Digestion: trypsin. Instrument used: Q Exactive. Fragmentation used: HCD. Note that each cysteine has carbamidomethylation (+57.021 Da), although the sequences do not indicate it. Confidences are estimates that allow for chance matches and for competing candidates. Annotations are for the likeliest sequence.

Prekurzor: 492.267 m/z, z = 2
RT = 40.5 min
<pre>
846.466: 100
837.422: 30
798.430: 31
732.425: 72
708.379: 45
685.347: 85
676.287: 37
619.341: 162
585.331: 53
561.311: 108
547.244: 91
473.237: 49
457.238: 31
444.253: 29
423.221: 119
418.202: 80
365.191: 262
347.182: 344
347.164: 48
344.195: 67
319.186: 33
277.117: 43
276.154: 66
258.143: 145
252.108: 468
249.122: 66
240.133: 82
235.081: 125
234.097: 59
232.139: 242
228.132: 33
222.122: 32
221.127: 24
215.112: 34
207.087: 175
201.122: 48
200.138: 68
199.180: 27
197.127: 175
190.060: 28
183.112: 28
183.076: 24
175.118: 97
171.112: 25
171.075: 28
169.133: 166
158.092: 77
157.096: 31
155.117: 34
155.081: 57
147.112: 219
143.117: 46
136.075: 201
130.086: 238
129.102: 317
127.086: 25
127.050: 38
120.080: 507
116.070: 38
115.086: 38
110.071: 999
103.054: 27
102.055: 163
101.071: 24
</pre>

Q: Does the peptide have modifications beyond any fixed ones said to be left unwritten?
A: No, nothing to report.

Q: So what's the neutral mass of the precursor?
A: The expression (m/z − 1.00728) × 2 evaluates to 982.519 Da.

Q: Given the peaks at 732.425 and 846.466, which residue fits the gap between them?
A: The gap is 114.041, which matches asparagine (N), residue mass 114.043.

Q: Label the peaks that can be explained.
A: 102.055: imm E, 110.071: imm H, 120.080: imm F, 129.102: y1-H2O, 130.086: y1-NH3, 147.112: y1, 169.133: internal PV-CO, 197.127: internal PV, 200.138: internal NI-CO, 228.132: internal NI, 234.097: b2-H2O, 235.081: b2-NH3, 249.122: internal FE-CO, 252.108: b2, 258.143: y2-H2O, 276.154: y2, 277.117: internal FE, 344.195: internal PVF, 347.182: b3-H2O, 365.191: b3, 423.221: y3, 473.237: internal PVFE, 561.311: b5, 619.341: y5, 708.379: b6, 732.425: y6, 837.422: b7, 846.466: y7

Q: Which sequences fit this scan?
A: HNIPVFEK (almost certain, 99%)

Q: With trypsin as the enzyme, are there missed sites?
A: No missed sites.

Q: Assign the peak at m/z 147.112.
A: Identity of m/z 147.112: y1 - the last residue (K), charge 1+.

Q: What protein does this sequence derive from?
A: Isochorismatase domain-containing protein 1 (Bma-marb-1, A0A4E9FQW5), residues 76 to 83.

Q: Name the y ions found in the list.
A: y1, y2, y3, y5, y6 and y7.